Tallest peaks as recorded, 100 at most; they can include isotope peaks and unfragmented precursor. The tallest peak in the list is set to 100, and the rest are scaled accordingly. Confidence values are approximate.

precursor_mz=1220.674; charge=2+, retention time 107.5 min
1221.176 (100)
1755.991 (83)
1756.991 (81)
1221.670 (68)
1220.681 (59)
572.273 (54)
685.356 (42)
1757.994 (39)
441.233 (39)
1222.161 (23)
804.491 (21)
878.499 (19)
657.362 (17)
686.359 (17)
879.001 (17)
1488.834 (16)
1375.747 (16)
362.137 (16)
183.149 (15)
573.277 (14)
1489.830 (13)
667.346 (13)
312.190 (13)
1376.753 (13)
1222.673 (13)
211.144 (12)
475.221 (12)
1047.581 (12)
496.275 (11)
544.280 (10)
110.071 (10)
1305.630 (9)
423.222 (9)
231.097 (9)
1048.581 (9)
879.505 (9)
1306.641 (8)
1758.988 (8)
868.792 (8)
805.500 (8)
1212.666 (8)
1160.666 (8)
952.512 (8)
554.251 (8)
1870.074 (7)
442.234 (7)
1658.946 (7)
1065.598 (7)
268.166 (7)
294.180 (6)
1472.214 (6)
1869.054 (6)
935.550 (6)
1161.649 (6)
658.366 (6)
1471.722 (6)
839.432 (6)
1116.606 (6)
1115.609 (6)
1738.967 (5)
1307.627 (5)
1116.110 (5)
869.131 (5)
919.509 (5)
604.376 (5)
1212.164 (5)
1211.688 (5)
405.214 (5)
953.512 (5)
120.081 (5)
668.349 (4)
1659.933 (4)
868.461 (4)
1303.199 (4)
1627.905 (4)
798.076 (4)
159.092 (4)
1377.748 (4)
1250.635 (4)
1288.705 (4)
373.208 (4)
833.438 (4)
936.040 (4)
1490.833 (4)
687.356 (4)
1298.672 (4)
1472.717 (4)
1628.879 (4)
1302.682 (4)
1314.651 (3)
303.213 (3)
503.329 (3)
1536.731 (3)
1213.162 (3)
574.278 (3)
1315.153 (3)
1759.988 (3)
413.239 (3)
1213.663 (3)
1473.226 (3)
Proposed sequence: PITEMLPGILSQLGADSLTSLRK
Certainty: 0.99
Modifications: none; Chemical formula: C107H186N28O34S; Backbone bonds with an ion: 17 of 22; From protein: Transcription factor BTF3 homolog 4 (BTF3L4, Q96K17); Residues: 93-115; Taxon: Homo sapiens; Observed mass: 2439.333 Da
Fragment assignments: a2 at 183.149, b2 at 211.144, int TE at 231.097, int LPG at 268.166, b3-H2O at 294.180, y2 at 303.213, b3 at 312.190, int TEM at 362.137, a4 at 413.239, b4-H2O at 423.222, b4 at 441.233, b4 iso1 at 442.234, int ITEM at 475.221, y4 at 503.329, a5 at 544.280, b5 at 572.273, b5 iso1 at 573.277, b5 iso2 at 574.278, y5 at 604.376, a6 at 657.362, a6 iso1 at 658.366, b6-H2O at 667.346, b6-H2O iso1 at 668.349, b6 at 685.356, b6 iso1 at 686.359, y7 at 804.491, y7 iso1 at 805.500, b8 at 839.432, y17(2+) at 878.499, y17(2+) iso1 at 879.001, y17(2+) iso2 at 879.505, y8 at 919.509, b9 at 952.512, b9 iso1 at 953.512, y10 at 1047.581, y10 iso1 at 1048.581, b10 at 1065.598, y21(2+) at 1115.609, y21(2+) iso1 at 1116.110, y21(2+) iso2 at 1116.606, y11 at 1160.666, parent-NH3(2+) at 1212.164, parent-NH3(2+) iso1 at 1212.666, parent-NH3(2+) iso2 at 1213.162, parent-NH3(2+) iso3 at 1213.663, parent(2+) at 1220.681, parent(2+) iso1 at 1221.176, parent(2+) iso2 at 1221.670, y12 at 1288.705, y13 at 1375.747, y13 iso1 at 1376.753, y13 iso2 at 1377.748, y14 at 1488.834, y14 iso1 at 1489.830, y14 iso2 at 1490.833, y16 at 1658.946, y17-NH3 at 1738.967, y17 at 1755.991, y17 iso1 at 1756.991, y17 iso2 at 1757.994, y17 iso3 at 1758.988, y18 at 1869.054

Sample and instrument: The sample comes from Homo sapiens. Peptides were produced with trypsin as the protease. Peptides were fragmented with HCD.